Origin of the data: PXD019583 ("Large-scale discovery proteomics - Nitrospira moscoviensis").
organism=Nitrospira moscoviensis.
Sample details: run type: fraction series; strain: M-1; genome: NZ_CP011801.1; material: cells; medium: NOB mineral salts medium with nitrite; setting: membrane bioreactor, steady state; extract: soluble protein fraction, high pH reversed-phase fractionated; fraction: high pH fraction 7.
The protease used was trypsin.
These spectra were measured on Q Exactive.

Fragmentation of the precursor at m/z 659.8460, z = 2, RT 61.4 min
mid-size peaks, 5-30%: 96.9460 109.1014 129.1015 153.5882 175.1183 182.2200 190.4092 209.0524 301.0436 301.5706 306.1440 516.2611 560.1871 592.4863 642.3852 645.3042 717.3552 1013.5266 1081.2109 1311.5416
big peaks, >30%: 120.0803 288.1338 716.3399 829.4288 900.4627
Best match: GTFLALAEFHGR (prob. 99%)
Elemental formula: C61H91N17O16; Calculated monoisotopic mass: 1317.6830 Da; Precursor error: -4.2 ppm; Intensity explained: 66%; Backbone bonds with an ion: 7 of 11; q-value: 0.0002; Organism: Nitrospira moscoviensis; Observed mass: 1317.677 Da; Order not fixed by the main ion series: G1-F3, F9-G11
Ion assignments: 175.1183 y1 | 516.2611 y4 | 645.3042 y5 | 716.3399 y6 | 829.4288 y7 | 900.4627 y8 | 1013.5266 y9 | 306.1440 b3 | 288.1338 b3-H2O | 120.0803 imm(F)